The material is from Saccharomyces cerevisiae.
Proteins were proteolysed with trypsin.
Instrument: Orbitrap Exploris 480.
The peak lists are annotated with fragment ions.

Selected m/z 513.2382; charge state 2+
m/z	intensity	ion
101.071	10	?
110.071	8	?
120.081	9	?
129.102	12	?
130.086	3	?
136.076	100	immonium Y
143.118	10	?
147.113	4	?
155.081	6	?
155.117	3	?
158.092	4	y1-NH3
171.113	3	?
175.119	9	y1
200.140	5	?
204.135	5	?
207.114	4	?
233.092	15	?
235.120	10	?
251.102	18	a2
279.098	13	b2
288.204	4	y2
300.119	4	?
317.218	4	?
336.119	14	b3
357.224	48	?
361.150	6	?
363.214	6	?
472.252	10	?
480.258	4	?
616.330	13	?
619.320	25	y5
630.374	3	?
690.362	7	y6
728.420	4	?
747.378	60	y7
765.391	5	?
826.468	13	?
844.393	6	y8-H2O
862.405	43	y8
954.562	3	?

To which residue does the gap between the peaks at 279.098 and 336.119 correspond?
The residue mass of glycine (G) is 57.021, which matches the gap of 57.021.

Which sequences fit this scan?
YDGALDCLR (99%)

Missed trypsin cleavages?
The peptide contains none.

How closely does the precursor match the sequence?
Calc. m/z 513.2397, error -2.9 ppm.

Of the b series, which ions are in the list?
b2 and b3.